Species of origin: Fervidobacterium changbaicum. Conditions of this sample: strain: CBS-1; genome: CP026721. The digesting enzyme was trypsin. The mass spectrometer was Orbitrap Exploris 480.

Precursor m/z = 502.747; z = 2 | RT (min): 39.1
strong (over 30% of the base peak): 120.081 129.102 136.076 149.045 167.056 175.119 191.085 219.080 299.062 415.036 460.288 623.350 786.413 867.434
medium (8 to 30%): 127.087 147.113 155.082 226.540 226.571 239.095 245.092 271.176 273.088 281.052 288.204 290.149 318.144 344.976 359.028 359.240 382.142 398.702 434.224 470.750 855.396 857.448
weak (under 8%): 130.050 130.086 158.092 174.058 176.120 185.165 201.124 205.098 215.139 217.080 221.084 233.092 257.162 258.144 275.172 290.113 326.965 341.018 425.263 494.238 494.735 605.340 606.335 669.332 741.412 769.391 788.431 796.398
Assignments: [(175.119, "y1"), (288.204, "y2"), (359.240, "y3"), (460.288, "y4"), (623.350, "y5"), (786.413, "y6"), (857.448, "y7"), (219.080, "b2"), (382.142, "b3"), (158.092, "y1-NH3"), (271.176, "y2-NH3"), (605.340, "y5-H2O"), (769.391, "y6-NH3"), (155.082, "b2-CH4SO"), (318.144, "b3-CH4SO"), (191.085, "a2"), (470.750, "precursor-CH4SO++"), (494.238, "precursor-NH3++"), (136.076, "immonium Y"), (494.735, "precursor-NH3++ isotope")]
Peptide: M(ox)AYYTALR, probability 0.99
Theoretical neutral mass: 1003.4797 Da | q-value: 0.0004 | Specificity: one end was not made by the enzyme | Order not fixed by the main ion series: none